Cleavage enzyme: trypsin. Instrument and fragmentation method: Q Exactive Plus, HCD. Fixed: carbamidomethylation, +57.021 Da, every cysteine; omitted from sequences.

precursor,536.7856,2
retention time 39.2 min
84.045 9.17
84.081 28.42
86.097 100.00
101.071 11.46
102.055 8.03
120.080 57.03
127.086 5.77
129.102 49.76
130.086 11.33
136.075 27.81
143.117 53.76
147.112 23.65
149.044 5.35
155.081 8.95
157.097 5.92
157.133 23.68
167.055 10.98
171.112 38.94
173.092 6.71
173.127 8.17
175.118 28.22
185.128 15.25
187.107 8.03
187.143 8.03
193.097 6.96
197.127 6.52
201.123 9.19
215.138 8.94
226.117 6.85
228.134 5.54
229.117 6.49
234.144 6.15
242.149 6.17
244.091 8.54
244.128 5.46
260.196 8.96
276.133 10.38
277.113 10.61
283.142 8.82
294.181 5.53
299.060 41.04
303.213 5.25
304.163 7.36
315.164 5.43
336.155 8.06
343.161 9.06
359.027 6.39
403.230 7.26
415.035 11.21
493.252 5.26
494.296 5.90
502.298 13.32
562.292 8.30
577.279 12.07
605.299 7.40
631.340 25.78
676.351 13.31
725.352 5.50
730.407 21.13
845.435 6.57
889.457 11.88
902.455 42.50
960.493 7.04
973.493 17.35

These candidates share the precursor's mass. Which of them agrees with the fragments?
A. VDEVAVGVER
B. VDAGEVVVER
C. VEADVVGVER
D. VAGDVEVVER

D, that is, VAGDVEVVER. Matched fragment ions of the b and y series: 4 for A, 7 for B, 5 for C and 12 for D.

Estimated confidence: 99%
Peak identities: 84.045 -> Imm-E-H2O, 102.055 -> Imm-E, 143.117 -> a2, 171.112 -> b2, 175.118 -> y1, 228.134 -> b3, 244.091 -> AGD internal, 304.163 -> y2, 315.164 -> a4, 343.161 -> b4, 403.230 -> y3, 502.298 -> y4, 631.340 -> y5, 730.407 -> y6, 845.435 -> y7, 902.455 -> y8, 973.493 -> y9